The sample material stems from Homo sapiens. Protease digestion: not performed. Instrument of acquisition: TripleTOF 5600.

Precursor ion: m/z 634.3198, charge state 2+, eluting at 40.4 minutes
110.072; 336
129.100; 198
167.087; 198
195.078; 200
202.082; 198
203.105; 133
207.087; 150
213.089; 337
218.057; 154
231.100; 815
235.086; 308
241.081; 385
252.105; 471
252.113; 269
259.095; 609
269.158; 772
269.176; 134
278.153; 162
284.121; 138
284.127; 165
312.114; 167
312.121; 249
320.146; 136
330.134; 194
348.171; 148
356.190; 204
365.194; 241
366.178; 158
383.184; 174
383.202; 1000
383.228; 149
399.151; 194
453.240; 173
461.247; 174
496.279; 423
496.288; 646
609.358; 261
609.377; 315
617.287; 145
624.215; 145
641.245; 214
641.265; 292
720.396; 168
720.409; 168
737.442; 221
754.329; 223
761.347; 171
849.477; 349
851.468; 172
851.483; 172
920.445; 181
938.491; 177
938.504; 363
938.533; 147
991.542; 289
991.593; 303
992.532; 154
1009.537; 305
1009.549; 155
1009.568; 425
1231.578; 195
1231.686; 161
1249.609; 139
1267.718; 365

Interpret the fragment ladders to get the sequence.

The precursor appears at m/z 634.3198 with charge 2+; its neutral mass is 1266.625 Da.

In the y series, reading runs from the C-terminus and begins at water plus a proton (19.018):
y2 269.158: +250.140 = maybe H + L/I; order not shown
y3 383.202: +114.044 = N
y4 496.288: +113.086 = L/I
y5 609.377: +113.089 = L/I
y6 737.442: +128.065 = Q
y7 851.468: +114.026 = N
y8 938.504: +87.036 = S
y9 1009.537: +71.033 = A
Subtracting the last y ion from MH+: 258.10 = possibly E + E

b ladder (N-terminus first), start = proton (1.007):
b2 259.095: +258.088 = possibly E + E
b3 330.134: +71.039 = A

What the steps support is [258.088 Da]ASNQLLN[250.140 Da]; they leave the rest open. Leu and Ile weigh the same, so both are written L.

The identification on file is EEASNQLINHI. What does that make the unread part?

The gap of 258.088 is EE, calculated 258.085.
The gap of 250.140 is HI, calculated 250.143.
The whole peptide comes to 1266.620 Da, against 1266.625 measured.

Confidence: 99%
Labelled peaks:
383.202: y3
231.100: a2
269.158: y2
496.288: y4
259.095: b2
496.279: y9-H2O++
241.081: b2-H2O
938.504: y8
110.072: immonium H
609.377: y5
1009.537: y9
991.542: y9-H2O
312.121: b3-H2O
365.194: y3-H2O
754.329: b7-H2O
737.442: y6
641.245: b6-H2O
356.190: int NQL
202.082: int SN
330.134: b3
399.151: b4-H2O
461.247: y8-NH3++
851.468: y7
720.409: y6-NH3
366.178: y3-NH3
992.532: y9-NH3